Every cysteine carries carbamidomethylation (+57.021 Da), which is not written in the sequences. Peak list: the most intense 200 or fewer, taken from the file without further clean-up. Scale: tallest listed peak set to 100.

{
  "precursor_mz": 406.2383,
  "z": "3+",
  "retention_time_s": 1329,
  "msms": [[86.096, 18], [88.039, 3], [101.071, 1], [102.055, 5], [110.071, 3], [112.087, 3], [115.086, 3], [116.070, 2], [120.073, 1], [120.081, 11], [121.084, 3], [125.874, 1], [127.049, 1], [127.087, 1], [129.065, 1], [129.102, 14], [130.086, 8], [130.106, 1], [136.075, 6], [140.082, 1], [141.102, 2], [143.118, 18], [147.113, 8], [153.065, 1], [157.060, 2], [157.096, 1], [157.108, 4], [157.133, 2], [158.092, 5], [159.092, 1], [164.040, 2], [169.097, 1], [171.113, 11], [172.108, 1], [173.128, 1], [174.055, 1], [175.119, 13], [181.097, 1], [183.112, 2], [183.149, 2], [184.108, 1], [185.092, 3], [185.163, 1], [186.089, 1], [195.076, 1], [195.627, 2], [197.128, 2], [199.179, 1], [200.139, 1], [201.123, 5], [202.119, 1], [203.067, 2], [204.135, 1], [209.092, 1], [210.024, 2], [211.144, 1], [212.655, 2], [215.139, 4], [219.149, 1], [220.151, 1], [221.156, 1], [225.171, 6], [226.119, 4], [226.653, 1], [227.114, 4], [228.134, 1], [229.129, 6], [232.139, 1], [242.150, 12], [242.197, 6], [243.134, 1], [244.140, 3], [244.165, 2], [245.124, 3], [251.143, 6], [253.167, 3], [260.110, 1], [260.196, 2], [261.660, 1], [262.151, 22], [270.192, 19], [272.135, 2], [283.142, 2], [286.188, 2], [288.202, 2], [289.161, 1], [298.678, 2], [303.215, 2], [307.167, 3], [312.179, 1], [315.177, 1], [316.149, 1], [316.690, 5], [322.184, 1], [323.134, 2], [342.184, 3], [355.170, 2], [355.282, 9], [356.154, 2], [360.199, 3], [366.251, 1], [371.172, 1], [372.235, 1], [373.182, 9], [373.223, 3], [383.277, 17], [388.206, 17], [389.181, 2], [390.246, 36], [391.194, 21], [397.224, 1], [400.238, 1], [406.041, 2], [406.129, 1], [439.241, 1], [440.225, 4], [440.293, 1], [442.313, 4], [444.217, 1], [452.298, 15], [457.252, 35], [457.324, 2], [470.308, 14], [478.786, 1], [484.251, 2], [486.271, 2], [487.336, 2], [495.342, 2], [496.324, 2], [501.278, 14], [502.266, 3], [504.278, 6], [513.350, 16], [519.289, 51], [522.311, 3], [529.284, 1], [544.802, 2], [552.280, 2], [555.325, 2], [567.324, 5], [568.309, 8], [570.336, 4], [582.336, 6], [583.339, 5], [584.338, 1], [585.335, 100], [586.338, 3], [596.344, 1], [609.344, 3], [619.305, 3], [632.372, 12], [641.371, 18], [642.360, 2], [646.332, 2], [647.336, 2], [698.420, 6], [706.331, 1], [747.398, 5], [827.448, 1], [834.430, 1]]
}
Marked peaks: 86.096 L/I immonium; 88.039 D immonium; 102.055 E immonium; 112.087 R-NH3 immonium; 127.087 b2-NH3^2; 129.102 y1-H2O; 130.086 y1-NH3; 130.106 y1-H2O 13C; 147.113 y1; 173.128 LS-CO internal; 183.112 LS-H2O internal; 195.627 y3^2; 201.123 LS internal; 203.067 SD internal; 215.139 LE-CO internal; 226.653 b4-H2O^2; 242.197 a2; 243.134 LE internal; 244.140 SR internal; 251.143 y4-H2O^2; 253.167 b2-NH3; 270.192 b2; 286.188 y2-NH3; 303.215 y2; 316.149 LSD internal; 316.690 y5^2; 355.170 ESR-H2O internal; 355.282 a3; 366.251 b3-NH3; 372.235 y3-H2O; 373.182 ESR internal; 373.223 y3-NH3; 383.277 b3; 390.246 y3; 400.238 prec-H2O^3; 442.313 a4; 452.298 b4-H2O; 470.308 b4; 501.278 y4-H2O; 502.266 y4-NH3; 519.289 y4; 567.324 b5-H2O; 568.309 b5-NH3; 585.335 b5; 586.338 b5 13C; 632.372 y5; 698.420 b6; 747.398 y6; 834.430 y7
Peptide matches:
1. RLLSDLESRK - almost certain
Modified residues: none
Chemical formula: C51H93N17O17
Precursor error: -0.4 ppm
Bond coverage: 8 of 9
Measured neutral mass: 1215.693 Da
Stretches of unproven order: R1-L2

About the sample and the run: This sample is of Lathyrus oleraceus origin. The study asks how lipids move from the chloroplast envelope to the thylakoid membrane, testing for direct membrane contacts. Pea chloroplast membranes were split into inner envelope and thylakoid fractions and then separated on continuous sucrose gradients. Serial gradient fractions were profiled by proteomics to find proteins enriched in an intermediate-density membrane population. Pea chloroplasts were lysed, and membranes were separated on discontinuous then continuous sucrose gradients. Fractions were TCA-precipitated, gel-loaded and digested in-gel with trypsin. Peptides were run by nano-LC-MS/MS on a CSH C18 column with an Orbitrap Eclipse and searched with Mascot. Recorded for this sample: material: chloroplast membrane fraction; extract: sucrose gradient membrane fraction, in-gel tryptic digest. The proteins underwent trypsin digestion. Acquisition instrument: Orbitrap Eclipse.